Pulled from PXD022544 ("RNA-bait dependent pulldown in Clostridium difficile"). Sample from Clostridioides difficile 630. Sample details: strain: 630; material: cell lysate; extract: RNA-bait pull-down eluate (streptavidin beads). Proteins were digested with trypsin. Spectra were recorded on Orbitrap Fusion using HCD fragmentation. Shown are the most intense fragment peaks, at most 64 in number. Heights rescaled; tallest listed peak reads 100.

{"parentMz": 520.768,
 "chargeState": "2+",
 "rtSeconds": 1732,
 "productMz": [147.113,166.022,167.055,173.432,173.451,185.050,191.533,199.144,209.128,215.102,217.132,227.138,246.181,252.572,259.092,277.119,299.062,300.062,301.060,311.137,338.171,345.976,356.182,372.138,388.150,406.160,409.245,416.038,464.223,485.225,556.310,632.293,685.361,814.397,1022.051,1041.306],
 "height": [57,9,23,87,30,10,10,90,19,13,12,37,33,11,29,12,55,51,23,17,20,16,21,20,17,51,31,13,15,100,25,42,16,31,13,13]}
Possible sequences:
1. (+26)-ISEEFYVK	90%
Share of listed intensity explained: 60%; Bond coverage: 6 of 7; Protein match: Nucleotide-binding protein CD630_34000 (CD630_34000, Q180P8); Protein positions: 217-224; Protein's organism: Clostridioides difficile; Measured neutral mass: 1039.521 Da; Order not shown by the fragments: I1-S2
Peak assignments:
ion	m/z
y1	147.11
y2	246.18
y3	409.25
y4	556.31
y5	685.36
y6	814.40
b2	227.14
b3	356.18
b4	485.23
b5	632.29
b2-H2O	209.13
b3-H2O	338.17
a2	199.14
int(EE)	259.09
int(EF)	277.12
int(FY)	311.14
int(EEF-H2O)	388.15
int(EEF)	406.16